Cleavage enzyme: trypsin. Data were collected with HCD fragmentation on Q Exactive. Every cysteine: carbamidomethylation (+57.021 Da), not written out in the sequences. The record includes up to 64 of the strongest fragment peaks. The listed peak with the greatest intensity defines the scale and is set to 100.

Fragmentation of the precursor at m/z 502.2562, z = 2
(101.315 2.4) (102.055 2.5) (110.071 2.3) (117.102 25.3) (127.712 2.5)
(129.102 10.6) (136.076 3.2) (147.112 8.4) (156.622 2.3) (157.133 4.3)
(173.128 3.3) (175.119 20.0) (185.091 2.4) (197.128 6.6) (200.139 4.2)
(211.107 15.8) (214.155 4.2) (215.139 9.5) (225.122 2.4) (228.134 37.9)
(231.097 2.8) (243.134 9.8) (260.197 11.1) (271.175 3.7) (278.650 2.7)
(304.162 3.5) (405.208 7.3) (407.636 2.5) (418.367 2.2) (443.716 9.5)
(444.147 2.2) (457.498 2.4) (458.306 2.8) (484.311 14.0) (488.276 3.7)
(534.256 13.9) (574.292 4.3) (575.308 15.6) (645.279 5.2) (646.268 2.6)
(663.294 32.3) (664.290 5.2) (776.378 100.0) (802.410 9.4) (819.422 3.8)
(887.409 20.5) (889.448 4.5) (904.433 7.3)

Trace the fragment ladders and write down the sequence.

For the precursor at m/z 502.2562 in charge state 2+, the neutral mass is 1002.498 Da.

y ions in order from the C-terminus, measured from water plus a proton (19.018):
y1 175.119: +156.101 = R
y2 304.162: +129.043 = E
y3 405.208: +101.046 = T
y4 534.256: +129.048 = E
y5 663.294: +129.038 = E
y6 776.378: +113.084 = L/I
y7 904.433: +128.055 = Q
Step from the final y ion to the whole peptide (MH+): 99.07 = V

Match: VQIEETER, calculated mass 1002.498 Da. These steps cannot tell L from I.

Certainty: 99%
Peak identities: 102.055 -> imm E; 175.119 -> y1+; 200.139 -> a2+; 211.107 -> b2-NH3+; 215.139 -> internal IE-CO; 225.122 -> internal IE-H2O; 228.134 -> b2+; 231.097 -> internal ET; 243.134 -> internal IE; 304.162 -> y2+; 405.208 -> y3+; 443.716 -> y7-H2O++; 534.256 -> y4+; 645.279 -> y5-H2O+; 646.268 -> y5-NH3+; 663.294 -> y5+; 776.378 -> y6+; 887.409 -> y7-NH3+; 904.433 -> y7+